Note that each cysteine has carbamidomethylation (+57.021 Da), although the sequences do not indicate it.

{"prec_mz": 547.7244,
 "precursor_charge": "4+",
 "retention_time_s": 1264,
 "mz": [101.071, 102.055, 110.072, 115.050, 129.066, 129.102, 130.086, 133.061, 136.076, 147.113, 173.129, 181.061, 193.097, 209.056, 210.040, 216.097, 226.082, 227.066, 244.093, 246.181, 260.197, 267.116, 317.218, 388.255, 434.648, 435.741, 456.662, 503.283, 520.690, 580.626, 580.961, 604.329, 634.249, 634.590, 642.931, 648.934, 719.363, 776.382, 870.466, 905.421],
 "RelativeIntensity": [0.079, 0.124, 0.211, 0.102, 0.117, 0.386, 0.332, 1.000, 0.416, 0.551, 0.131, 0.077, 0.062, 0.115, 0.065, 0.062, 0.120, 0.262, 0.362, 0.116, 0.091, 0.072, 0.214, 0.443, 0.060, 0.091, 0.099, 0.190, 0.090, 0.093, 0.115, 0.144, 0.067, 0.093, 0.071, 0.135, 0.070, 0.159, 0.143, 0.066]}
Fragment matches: -
Best match: none found

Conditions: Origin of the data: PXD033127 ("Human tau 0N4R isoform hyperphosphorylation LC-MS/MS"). In terms of species, the sample is from Homo sapiens. Sample details: material: recombinant tau 0N4R protein; genotype: wild type tau; treatment: PKA then GSK-3beta phosphorylation. Protein cleavage by trypsin. Mass spectrometer: Q Exactive.